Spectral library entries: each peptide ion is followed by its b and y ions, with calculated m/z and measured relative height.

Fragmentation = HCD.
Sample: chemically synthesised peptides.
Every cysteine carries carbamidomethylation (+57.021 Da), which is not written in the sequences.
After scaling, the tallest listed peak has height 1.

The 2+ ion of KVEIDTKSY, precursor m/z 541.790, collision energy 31
mz=269.113 int=1.00 (y2); mz=182.081 int=0.56 (y1); mz=855.409 int=0.53 (y7); mz=498.256 int=0.44 (y4); mz=585.324 int=0.44 (b5); mz=814.467 int=0.44 (b7); mz=451.253 int=0.39 (b8++); mz=686.372 int=0.31 (b6);
mz=954.478 int=0.31 (y8); mz=397.208 int=0.28 (y3); mz=228.171 int=0.25 (b2); mz=613.283 int=0.22 (y5); mz=357.213 int=0.19 (b3); mz=726.367 int=0.19 (y6); mz=470.297 int=0.17 (b4); mz=901.499 int=0.06 (b8);
mz=407.737 int=0.03 (b7++)

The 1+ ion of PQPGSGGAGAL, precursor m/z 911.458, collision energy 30
mz=686.347 int=1.00 (y9); mz=226.119 int=0.11 (b2); mz=652.305 int=0.04 (b8); mz=780.363 int=0.04 (b10); mz=380.193 int=0.02 (b4); mz=467.225 int=0.02 (b5); mz=524.246 int=0.02 (b6); mz=532.273 int=0.02 (y7);
mz=589.294 int=0.02 (y8); mz=709.326 int=0.02 (b9); mz=445.241 int=0.01 (y6); mz=814.405 int=0.01 (y10)

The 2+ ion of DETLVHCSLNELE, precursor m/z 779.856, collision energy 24
mz=649.788 int=1.00 (b11++); mz=261.145 int=0.45 (y2); mz=1298.568 int=0.38 (b11); mz=585.266 int=0.22 (b10++); mz=1055.483 int=0.21 (b9); mz=148.060 int=0.18 (y1); mz=706.330 int=0.16 (b12++); mz=1169.526 int=0.13 (b10);
mz=245.077 int=0.09 (b2); mz=346.124 int=0.07 (b3); mz=459.209 int=0.06 (b4); mz=390.187 int=0.05 (y3); mz=504.230 int=0.05 (y4); mz=942.399 int=0.05 (b8); mz=1001.436 int=0.05 (y8); mz=558.277 int=0.04 (b5);
mz=855.367 int=0.04 (b7); mz=528.245 int=0.03 (b9++); mz=695.336 int=0.03 (b6); mz=1100.504 int=0.03 (y9); mz=1411.652 int=0.03 (b12); mz=617.314 int=0.01 (y5); mz=657.822 int=0.01 (y11++); mz=1213.588 int=0.01 (y10);
mz=1314.636 int=0.01 (y11)